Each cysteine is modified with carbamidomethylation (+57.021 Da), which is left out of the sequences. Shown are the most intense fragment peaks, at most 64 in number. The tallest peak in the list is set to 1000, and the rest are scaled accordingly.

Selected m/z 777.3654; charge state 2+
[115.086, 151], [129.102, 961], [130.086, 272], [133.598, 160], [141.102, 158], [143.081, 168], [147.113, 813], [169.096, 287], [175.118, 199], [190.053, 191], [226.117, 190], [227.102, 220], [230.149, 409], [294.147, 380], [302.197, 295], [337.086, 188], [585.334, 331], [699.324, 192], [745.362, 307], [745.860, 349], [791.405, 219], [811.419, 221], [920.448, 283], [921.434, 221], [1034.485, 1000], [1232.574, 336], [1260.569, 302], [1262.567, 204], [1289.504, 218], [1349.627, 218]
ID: RTQYLEENPEM(ox)K
Match probability: 99%
Mods: oxidation on M11 | Chemical formula: C65H104N18O24S | Precursor error: -1.9 ppm | Cleavages seen: 6 of 11 | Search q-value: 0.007 | From protein: LL-diaminopimelate aminotransferase (PTTT1_LOCUS19974, A0A8J9T4L1) | Residues: 59-70 | Taxon: Phaeodactylum tricornutum | Observed mass: 1552.716 Da | Order not shown by the fragments: T2-E6, P9-E10
Peak labels: 129.102 (y1-H2O), 130.086 (y1-NH3), 147.113 (y1), 230.149 (y2-CH4SO), 294.147 (y2), 699.324 (y11 2+), 791.405 (b6), 920.448 (b7), 1034.485 (b8), 1232.574 (y10-CH4SO), 1260.569 (b10)

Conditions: The biological material was derived from Phaeodactylum tricornutum. The digest was prepared with trypsin. Spectra were recorded on Q Exactive HF using HCD fragmentation.